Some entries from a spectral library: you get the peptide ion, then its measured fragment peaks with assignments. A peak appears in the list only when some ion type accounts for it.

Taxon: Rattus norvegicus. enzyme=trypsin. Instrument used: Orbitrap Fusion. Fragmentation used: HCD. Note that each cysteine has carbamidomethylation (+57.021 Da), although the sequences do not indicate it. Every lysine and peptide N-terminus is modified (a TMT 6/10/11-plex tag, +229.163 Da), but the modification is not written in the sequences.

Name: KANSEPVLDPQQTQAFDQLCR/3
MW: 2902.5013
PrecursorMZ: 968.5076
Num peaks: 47
120.081 10 F immonium
158.092 11 y(1)-NH3
169.133 35 internal-PV-CO
175.119 25 y(1)
185.092 10 internal-DP-CO
197.128 15 internal-PV
198.123 11 internal-PQ-CO
212.103 7 internal-QT-H2O
213.087 9 internal-DP
226.118 43 internal-PQ
230.113 15 internal-QT
230.170 70 cleaved tag
244.093 10 internal-DQ
257.124 9 internal-QQ
294.217 8 b(1)++
318.123 24 y(2)-NH3
335.149 13 y(2)
341.146 16 internal-DPQ
354.177 22 internal-PQQ
386.758 30 b(3)++
425.240 11 internal-PVLD
430.274 23 b(4)++
431.207 8 y(3)-NH3
485.790 9 b(5)-H2O++
494.795 71 b(5)++
543.322 100 b(6)++
559.434 9 a(1)
576.292 69 y(4)
587.428 29 b(1)
592.856 27 b(7)++
658.465 14 b(2)
691.318 11 y(5)
706.911 20 b(9)++
707.412 29 b(9)++ isotope
772.507 23 b(3)
831.546 11 a(4)
838.386 15 y(6)
859.540 13 b(4)
909.424 18 y(7)
960.588 30 a(5)
988.582 31 b(5)
1037.481 8 y(8)
1138.527 14 y(9)
1139.531 17 y(9) isotope
1266.585 9 y(10)
1491.698 14 y(12)
1492.699 26 y(12) isotope
Certainty: high